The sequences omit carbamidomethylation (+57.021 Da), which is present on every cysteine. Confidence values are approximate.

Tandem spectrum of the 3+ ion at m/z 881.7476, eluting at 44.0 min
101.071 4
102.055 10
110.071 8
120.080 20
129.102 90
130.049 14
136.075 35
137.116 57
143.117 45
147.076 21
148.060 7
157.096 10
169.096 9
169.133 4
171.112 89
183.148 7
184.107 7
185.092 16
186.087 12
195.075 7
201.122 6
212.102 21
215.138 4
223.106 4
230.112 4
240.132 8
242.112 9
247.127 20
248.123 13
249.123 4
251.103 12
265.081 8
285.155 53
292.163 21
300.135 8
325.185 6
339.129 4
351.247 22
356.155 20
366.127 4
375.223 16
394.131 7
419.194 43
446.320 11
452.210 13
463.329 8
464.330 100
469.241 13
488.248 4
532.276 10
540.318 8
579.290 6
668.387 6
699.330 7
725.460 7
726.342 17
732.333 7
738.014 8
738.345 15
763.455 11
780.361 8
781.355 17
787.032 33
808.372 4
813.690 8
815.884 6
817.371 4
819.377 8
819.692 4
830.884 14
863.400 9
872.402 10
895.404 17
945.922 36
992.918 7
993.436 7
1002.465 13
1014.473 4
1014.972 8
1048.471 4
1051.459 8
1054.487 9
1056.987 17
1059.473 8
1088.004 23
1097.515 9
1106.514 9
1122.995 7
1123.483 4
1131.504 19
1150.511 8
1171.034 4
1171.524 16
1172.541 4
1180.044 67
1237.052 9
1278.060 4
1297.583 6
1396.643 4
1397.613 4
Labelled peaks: [(148.06, "y1 +E"), (247.13, "y2 +V"), (375.22, "y3 +K"), (726.34, "y6 +GMY"), (1054.49, "y9 +RGD"), (1297.58, "y11 +QD"), (1396.64, "y12 +V"), (780.36, "y13^2+ +Y"), (830.88, "y14^2+ +T"), (895.40, "y15^2+ +E"), (945.92, "y16^2+ +T"), (1002.47, "y17^2+ +L"), (1059.47, "y18^2+ +N"), (1088.00, "y19^2+ +G"), (1131.50, "y20^2+ +S"), (1180.04, "y21^2+ +P"), (787.03, "y21^3+"), (1237.05, "y22^2+ +N"), (171.11, "b2 +VA"), (285.16, "b3 +N"), (469.24, "b5 +PS"), (130.05, "y1-18"), (1123.00, "y20-17^2+"), (1171.03, "y21-18^2+"), (1171.52, "y21-17^2+"), (452.21, "b5-17"), (143.12, "a2"), (242.11, "internal-PSG"), (356.16, "internal-NPSG"), (101.07, "Q immonium"), (102.06, "E immonium"), (136.08, "Y immonium")]
Assignment: VANPSGNLTETYVQDRGDGMYKVE - 99%
Modifications: none | Monoisotopic mass: 2642.2282 Da | Intensity explained: 44% | Source protein: Filamin-A (FLNA, P21333) | Precursor neutral mass: 2642.221 Da

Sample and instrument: Organism: Homo sapiens. Recorded for this sample: material: cell lysate; method: SILAC, Q Exactive; silac pair: MCF-10A vs MCF-7. Note that fragmentation was by HCD.